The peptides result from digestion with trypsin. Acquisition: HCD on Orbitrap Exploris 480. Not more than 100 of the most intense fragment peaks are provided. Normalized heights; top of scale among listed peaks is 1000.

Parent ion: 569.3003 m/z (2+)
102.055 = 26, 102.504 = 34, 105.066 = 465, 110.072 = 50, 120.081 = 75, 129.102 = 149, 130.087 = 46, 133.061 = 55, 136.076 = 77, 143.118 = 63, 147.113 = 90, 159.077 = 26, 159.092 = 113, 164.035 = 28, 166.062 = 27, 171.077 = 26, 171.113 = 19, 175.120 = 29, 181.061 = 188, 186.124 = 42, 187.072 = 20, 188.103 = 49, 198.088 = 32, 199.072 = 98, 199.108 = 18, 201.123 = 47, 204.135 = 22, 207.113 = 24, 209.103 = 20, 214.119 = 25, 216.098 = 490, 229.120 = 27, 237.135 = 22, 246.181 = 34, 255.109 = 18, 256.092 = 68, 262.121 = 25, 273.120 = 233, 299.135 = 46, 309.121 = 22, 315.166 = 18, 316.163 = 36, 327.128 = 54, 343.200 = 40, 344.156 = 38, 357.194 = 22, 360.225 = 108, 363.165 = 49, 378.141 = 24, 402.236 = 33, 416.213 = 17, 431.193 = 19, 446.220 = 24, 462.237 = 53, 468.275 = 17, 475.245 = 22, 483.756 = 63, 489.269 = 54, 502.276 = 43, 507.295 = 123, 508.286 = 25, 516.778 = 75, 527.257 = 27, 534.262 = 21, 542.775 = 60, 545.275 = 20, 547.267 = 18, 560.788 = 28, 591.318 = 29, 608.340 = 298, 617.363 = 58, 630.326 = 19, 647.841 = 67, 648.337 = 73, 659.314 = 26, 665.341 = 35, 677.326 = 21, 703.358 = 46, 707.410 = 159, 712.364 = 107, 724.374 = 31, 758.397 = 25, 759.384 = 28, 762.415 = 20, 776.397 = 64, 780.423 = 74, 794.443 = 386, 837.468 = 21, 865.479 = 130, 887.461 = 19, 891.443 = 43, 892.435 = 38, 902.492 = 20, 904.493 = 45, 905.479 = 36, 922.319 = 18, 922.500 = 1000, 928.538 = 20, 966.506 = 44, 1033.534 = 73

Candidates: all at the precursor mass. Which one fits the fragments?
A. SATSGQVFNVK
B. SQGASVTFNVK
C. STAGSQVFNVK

It is B, SQGASVTFNVK. Ion types: b and y; matched: 5 for A, 13 for B and 4 for C.

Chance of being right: 0.99
Interpreted peaks: y1 at 147.113; y2 at 246.181; y3 at 360.225; y4 at 507.295; y5 at 608.340; y6 at 707.410; y7 at 794.443; y8 at 865.479; y9 at 922.500; b2 at 216.098; b3 at 273.120; b4 at 344.156; b5 at 431.193; y1-H2O at 129.102; y1-NH3 at 130.087; y3-NH3 at 343.200; y5-NH3 at 591.318; y9-H2O at 904.493; y9-NH3 at 905.479; y10-NH3 at 1033.534; y10-H2O++ at 516.778; b2-H2O at 198.088; b2-NH3 at 199.072; b3-H2O at 255.109; b3-NH3 at 256.092; b4-NH3 at 327.128; a2 at 188.103; a4 at 316.163; prec-NH3++ at 560.788; internal AS at 159.077; internal NV-CO at 186.124; internal VT at 201.123; internal NV at 214.119; internal FN at 262.121; internal GASV at 315.166; internal TFN at 363.165; internal VTFN at 462.237; imm F at 120.081